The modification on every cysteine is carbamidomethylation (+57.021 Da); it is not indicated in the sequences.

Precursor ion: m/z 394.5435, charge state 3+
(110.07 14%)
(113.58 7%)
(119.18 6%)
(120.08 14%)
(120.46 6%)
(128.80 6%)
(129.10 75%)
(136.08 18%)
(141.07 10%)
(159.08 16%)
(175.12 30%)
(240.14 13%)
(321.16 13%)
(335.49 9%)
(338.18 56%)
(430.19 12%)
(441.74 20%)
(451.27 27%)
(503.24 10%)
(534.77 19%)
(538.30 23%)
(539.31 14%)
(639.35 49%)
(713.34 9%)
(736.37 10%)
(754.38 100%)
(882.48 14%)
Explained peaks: 175.12 = y1; 338.18 = y2; 451.27 = y3; 538.30 = y4; 639.35 = y5; 754.38 = y6; 882.48 = y7; 441.74 = y7++; 534.77 = y9++; 321.16 = y2-NH3; 736.37 = y6-H2O; 713.34 = b7-H2O; 430.19 = int. GEKD; 136.08 = Imm-Y
Peptide call: LGEKDTSLYR 0.99
Modified residues: none; Chemical formula: C51H84N14O18; Theoretical neutral mass: 1180.6088 Da; Precursor error: -0.1 ppm; Source protein: 26S proteasome non-ATPase regulatory subunit 2 (PSMD2, Q13200); Position in protein: 63-72; Species: Homo sapiens; Precursor neutral mass: 1180.609 Da; Residues whose order the peaks leave open: G2-E3

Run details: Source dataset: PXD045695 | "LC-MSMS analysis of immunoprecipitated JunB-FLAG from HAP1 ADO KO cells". The sample was prepared from Homo sapiens. Recorded for this sample: strain: HAP1; material: cells; genotype: ADO knockout, transfected with JUNB-FLAG plasmid; health: chronic myelogenous leukemia derived cell line; treatment: non-targeting control siRNA; dose: 25 nM siRNA; medium: IMDM; extract: JUNB-FLAG immunoprecipitation (Flag-Trap), Arg-C digest. Acquisition details: instrument Orbitrap Eclipse, fragmentation HCD.